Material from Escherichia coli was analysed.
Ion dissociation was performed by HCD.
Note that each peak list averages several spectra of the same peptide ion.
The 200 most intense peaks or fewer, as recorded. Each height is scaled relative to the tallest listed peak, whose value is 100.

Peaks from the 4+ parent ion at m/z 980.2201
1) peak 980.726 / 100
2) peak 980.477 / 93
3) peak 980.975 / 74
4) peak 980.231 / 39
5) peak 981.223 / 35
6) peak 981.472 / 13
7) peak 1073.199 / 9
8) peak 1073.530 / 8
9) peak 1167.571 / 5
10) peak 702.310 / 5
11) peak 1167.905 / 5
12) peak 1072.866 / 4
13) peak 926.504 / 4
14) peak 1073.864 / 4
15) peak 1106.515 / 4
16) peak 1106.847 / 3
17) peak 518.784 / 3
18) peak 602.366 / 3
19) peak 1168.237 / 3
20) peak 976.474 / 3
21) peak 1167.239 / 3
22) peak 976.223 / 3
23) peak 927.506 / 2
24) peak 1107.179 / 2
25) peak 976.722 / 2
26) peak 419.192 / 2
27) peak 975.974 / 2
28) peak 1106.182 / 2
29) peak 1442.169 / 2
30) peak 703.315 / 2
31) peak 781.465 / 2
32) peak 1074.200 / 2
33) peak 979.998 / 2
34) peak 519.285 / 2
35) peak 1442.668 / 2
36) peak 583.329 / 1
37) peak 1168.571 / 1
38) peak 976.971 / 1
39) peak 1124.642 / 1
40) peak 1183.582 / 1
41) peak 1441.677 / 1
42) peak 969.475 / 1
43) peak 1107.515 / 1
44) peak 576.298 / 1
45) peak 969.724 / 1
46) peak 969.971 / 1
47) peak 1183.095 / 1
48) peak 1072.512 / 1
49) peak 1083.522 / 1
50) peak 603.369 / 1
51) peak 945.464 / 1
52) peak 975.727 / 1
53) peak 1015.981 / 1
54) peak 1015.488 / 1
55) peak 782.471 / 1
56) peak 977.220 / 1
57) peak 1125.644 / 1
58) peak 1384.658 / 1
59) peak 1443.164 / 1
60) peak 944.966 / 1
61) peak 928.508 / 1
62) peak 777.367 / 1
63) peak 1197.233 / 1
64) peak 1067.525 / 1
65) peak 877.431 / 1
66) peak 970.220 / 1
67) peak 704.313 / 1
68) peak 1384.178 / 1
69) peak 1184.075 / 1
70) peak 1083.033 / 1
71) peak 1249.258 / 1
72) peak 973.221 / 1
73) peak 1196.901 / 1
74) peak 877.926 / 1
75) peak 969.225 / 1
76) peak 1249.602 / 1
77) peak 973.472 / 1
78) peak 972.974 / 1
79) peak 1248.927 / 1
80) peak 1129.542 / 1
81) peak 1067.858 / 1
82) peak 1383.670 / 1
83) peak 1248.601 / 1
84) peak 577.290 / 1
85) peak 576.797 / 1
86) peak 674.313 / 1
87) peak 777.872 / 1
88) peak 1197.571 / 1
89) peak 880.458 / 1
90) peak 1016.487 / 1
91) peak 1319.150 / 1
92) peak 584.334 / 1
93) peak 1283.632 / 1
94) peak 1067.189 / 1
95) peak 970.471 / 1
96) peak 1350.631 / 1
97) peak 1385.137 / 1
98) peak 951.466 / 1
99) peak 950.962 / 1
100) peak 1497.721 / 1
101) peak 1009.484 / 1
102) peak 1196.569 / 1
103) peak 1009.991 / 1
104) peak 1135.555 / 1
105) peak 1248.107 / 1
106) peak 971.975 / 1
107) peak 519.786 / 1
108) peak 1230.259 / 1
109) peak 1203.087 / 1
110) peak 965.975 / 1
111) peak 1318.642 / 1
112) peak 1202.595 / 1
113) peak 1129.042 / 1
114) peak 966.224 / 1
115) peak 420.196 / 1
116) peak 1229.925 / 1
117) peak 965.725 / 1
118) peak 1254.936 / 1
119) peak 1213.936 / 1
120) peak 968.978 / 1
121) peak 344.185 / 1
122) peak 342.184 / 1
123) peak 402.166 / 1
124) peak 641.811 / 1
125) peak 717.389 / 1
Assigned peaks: 602.366: y_6; 717.389: y_7; 880.458: y_8; 518.784: y_9++; 576.298: y_10++; 944.966: y_16++; 1009.484: y_17++; 1083.033: y_18++; 1183.095: y_20++; 1318.642: y_23++; 1072.866: y_28+++; 1167.239: y_31+++; 419.192: b_3; 702.310: b_6; 577.290: b_10++; 641.811: b_11++; 777.367: b_14++; 877.431: b_16++; 950.962: b_17++; 1015.488: b_18++; 1072.512: b_19++; 1129.042: b_20++; 1202.595: b_21++; 1441.677: b_25++; 1106.182: b_28+++; 1196.569: b_31+++; 1350.631: y_12-NH3; 1497.721: y_13-NH3; 402.166: b_3-NH3; 1135.555: b_10-H2O; 674.313: a_6; 975.727: precursor-H2O++++; 975.974: precursor-NH3++++; 980.231: precursor++++; 420.196: b_3 M+1; 519.285: y_9++ M+1; 519.786: y_9++ M+2; 576.797: y_10++ M+1; 603.369: y_6 M+1; 703.315: b_6 M+1; 704.313: b_6 M+2; 777.872: b_14++ M+1; 877.926: b_16++ M+1; 945.464: y_16++ M+1; 951.466: b_17++ M+1; 976.223: precursor-NH3++++ M+1; 976.474: precursor-NH3++++ M+2; 976.722: precursor-NH3++++ M+3; 980.477: precursor++++ M+1; 980.726: precursor++++ M+2; 980.975: precursor++++ M+3; 1009.991: y_17++ M+1; 1015.981: b_18++ M+1; 1016.487: b_18++ M+2; 1073.199: y_28+++ M+1; 1073.530: y_28+++ M+2; 1073.864: y_28+++ M+3; 1083.522: y_18++ M+1; 1106.515: b_28+++ M+1; 1106.847: b_28+++ M+2; 1107.179: b_28+++ M+3; 1129.542: b_20++ M+1; 1167.571: y_31+++ M+1; 1167.905: y_31+++ M+2; 1168.237: y_31+++ M+3; 1183.582: y_20++ M+1; 1184.075: y_20++ M+2; 1196.901: b_31+++ M+1; 1197.233: b_31+++ M+2; 1197.571: b_31+++ M+3; 1203.087: b_21++ M+1; 1319.150: y_23++ M+1; 1442.169: b_25++ M+1; 1442.668: b_25++ M+2; 1443.164: b_25++ M+3
Rank 1: MMRPGEPPTREAAESLFENLFFSEDRYDLSAVGR (very high, 99%)
Calculated mass: 3916.8513 Da | Protein: DNA-directed RNA polymerase subunit beta (rpoB, P0A8V2) | Organism: Escherichia coli | Residues whose order the peaks leave open: M1-R3, P4-E6, P7-R10, A12-E14, S15-L16, F22-E24, L29-A31, V32-R34